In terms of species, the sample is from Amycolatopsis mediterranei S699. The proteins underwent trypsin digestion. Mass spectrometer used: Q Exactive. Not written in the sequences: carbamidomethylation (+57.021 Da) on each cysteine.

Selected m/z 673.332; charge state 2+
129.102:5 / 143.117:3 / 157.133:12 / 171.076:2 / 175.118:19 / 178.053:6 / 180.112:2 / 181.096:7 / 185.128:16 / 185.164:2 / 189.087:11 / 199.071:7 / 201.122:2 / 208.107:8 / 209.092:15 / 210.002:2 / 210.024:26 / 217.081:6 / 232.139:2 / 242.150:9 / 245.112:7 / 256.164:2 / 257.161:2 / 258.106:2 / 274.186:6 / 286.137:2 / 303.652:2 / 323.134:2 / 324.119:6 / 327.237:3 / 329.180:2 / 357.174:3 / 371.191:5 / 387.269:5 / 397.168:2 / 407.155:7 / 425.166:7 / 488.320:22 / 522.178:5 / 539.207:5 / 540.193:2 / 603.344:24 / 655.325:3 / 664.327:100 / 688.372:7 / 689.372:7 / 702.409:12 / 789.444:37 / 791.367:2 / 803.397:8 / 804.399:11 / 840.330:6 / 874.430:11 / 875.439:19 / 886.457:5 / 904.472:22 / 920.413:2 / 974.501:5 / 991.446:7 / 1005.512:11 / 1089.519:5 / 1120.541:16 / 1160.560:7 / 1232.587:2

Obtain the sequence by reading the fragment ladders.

The precursor at m/z 673.332, charge 2+, has a neutral mass of 1344.649 Da.

y ladder, starting at 19.018 for water plus a proton, read from the C-terminus:
y1 175.118: +156.100 = R
y2 274.186: +99.068 = V
y3 387.269: +113.083 = L/I
y4 488.320: +101.051 = T
y5 603.344: +115.024 = D
y6 702.409: +99.065 = V
y7 789.444: +87.035 = S
y8 904.472: +115.028 = D
y9 1005.512: +101.040 = T
y10 1120.541: +115.029 = D
Delta mass, final y ion to intact peptide (MH+): 225.12 = a gap, perhaps P + Q

What the steps support is {225.12}DTDSVDTLVR; they leave the rest open. L stands for leucine or isoleucine, which have the same mass.

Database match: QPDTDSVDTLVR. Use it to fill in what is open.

The gap of 225.12 is QP, calculated 225.111.
The peptide's calculated mass is 1344.652 Da.

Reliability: 99%
Explained peaks: 175.12 y(1), 274.19 y(2), 387.27 y(3), 488.32 y(4), 603.34 y(5), 702.41 y(6), 789.44 y(7), 904.47 y(8), 1005.51 y(9), 1120.54 y(10), 257.16 y(2)-NH3, 886.46 y(8)-H2O, 208.11 b(2)-H2O, 209.09 b(2)-NH3, 323.13 b(3)-H2O, 324.12 b(3)-NH3, 425.17 b(4)-NH3, 539.21 b(5)-H2O, 540.19 b(5)-NH3, 840.33 b(8)-H2O, 664.33 precursor-H2O²⁺, 189.09 DT-CO internal, 199.07 DT-H2O internal, 217.08 DT internal